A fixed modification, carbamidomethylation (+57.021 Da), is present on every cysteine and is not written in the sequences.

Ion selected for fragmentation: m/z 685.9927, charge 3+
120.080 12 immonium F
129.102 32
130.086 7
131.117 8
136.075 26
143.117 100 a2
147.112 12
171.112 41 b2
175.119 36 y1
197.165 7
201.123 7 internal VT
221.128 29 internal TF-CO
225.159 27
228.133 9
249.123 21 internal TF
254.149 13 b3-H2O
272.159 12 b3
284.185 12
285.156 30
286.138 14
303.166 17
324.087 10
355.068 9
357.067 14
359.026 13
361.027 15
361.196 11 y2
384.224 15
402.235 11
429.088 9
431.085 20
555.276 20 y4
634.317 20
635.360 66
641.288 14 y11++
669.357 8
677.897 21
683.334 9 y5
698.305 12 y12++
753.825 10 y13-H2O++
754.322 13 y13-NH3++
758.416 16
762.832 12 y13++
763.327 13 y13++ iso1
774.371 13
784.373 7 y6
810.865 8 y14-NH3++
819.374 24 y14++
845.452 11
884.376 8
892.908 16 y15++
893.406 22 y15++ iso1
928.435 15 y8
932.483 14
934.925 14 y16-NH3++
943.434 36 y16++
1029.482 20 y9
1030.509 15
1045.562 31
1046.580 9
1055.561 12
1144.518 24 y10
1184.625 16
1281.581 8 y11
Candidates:
1. AVTFIENHDTGSTQGHWR (confidence 99%)
Elemental formula: C89H130N28O29 | Mass error: +0.2 ppm | Intensity explained: 50% | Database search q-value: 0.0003 | Neutral mass: 2054.956 Da | Order taken from the database: A1-V2, G11-S12, G15-H16

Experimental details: Sample organism: Arabidopsis thaliana. Sample details: material: anthers; time: flower stage 12-15; extract: immunoprecipitate. The protease used was trypsin. The instrument was LTQ, and the fragmentation method was HCD.